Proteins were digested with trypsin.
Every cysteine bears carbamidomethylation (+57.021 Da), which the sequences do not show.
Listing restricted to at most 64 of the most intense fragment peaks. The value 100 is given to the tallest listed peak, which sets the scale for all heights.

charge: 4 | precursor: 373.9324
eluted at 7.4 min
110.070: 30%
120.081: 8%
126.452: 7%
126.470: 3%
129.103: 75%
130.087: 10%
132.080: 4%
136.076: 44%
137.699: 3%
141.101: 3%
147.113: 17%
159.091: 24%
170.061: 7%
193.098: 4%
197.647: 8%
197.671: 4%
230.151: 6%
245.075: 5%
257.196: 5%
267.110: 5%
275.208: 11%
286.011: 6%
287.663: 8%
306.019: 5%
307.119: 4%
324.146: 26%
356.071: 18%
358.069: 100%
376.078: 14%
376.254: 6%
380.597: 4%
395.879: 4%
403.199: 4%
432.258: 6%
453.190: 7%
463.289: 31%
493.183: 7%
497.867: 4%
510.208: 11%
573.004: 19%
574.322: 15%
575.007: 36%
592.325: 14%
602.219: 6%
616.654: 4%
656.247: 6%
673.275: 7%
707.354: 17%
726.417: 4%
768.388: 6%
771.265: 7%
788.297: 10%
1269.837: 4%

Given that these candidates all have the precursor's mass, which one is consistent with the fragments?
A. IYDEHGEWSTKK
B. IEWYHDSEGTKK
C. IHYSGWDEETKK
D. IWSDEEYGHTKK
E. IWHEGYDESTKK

E fits best.

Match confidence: 99%
Explained peaks: y1-H2O (129.10), imm(Y) (136.08), y4 (463.29), imm(H) (110.07), imm(W) (159.09), y6 (707.35), y1 (147.11), y5-H2O (574.32), y5 (592.33), int(WHEG) (510.21), y2 (275.21), y1-NH3 (130.09), y5-H2O++ (287.66), int(WHE) (453.19), y3 (376.25), y2-H2O (257.20)